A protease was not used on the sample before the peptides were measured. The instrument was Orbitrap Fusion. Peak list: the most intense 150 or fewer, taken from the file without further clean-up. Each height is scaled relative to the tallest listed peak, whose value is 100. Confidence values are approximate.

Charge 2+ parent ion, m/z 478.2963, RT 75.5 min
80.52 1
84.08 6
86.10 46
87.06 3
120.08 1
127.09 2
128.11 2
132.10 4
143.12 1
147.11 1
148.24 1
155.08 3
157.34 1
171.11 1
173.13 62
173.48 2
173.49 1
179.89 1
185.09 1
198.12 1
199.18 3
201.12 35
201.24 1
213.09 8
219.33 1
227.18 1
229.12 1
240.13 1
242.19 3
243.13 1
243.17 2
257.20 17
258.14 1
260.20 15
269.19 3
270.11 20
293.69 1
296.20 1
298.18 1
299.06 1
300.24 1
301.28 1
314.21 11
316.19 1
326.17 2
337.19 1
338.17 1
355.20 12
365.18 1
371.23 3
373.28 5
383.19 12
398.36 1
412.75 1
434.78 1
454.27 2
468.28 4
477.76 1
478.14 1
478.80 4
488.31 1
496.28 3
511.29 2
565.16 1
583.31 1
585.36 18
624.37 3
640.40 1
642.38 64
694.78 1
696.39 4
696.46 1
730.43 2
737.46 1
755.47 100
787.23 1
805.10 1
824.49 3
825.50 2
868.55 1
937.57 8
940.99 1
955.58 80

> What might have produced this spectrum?
SLIGPDIKI (firm, 99%)

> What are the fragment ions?
* 132.10 = y1
* 260.20 = y2
* 373.28 = y3
* 488.31 = y4
* 585.36 = y5
* 642.38 = y6
* 755.47 = y7
* 868.55 = y8
* 434.78 = y8^2
* 201.12 = b2
* 314.21 = b3
* 371.23 = b4
* 468.28 = b5
* 583.31 = b6
* 696.39 = b7
* 824.49 = b8
* 412.75 = b8^2
* 242.19 = y2-H2O
* 243.17 = y2-NH3
* 624.37 = y6-H2O
* 737.46 = y7-H2O
* 296.20 = b3-H2O
* 173.13 = a2
* 955.58 = prec
* 127.09 = GP-CO internal
* 143.12 = IG-CO internal
* 155.08 = GP internal
* 171.11 = IG internal
* 185.09 = PD-CO internal
* 199.18 = LI-CO internal
* 213.09 = PD internal
* 227.18 = LI internal
* 229.12 = DI internal
* 270.11 = GPD internal
* 326.17 = PDI internal
* 383.19 = IGPD internal
* 454.27 = PDIK internal
* 84.08 = imm K-NH3
* 86.10 = imm L/I

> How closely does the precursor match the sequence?
A theoretical m/z of 478.2948 puts the error at +3.2 ppm.

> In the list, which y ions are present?
y1, y2, y3, y4, y5, y6, y7 and y8.